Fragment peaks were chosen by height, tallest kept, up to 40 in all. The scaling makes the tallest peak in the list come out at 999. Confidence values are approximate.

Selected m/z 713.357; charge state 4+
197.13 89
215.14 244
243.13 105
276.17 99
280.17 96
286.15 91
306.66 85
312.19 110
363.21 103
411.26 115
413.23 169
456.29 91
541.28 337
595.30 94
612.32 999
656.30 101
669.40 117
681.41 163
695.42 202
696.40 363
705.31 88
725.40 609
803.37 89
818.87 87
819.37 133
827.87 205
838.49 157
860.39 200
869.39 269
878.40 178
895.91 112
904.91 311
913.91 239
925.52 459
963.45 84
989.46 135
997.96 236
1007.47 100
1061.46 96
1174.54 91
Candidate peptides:
1) ELFEHFEELHDLDTAVSLIAQHTR (prob. 0.99)
Intensity explained: 74%
Backbone bonds with an ion: 15 of 23
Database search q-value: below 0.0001
Taxon: Chlorobaculum tepidum
Measured neutral mass: 2849.399 Da
Residues the ladder does not order: E1-L2, F3-H5, H10-D13, T23-R24
Fragment annotation: {"612.32": "y5+", "725.40": "y6+", "925.52": "y8+", "541.28": "y4+", "904.91": "b15-H2O++", "869.39": "b14-H2O++", "215.14": "a2+", "913.91": "b15++", "997.96": "b17-H2O++", "827.87": "b13++", "878.40": "b14++", "413.23": "y3+", "838.49": "y7+", "819.37": "b13-H2O++ isotope", "243.13": "b2+", "363.21": "y6++", "656.30": "b5+", "276.17": "y2+", "1061.46": "b8+", "280.17": "y7+++", "595.30": "y5-NH3+", "1174.54": "b9+", "803.37": "b6+", "818.87": "b13-H2O++", "306.66": "y5++", "963.45": "b16++"}

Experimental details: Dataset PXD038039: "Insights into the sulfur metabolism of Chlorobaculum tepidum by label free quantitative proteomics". The analysed material came from Chlorobaculum tepidum TLS. Cleaved with trypsin. For these spectra the fragmentation method was HCD.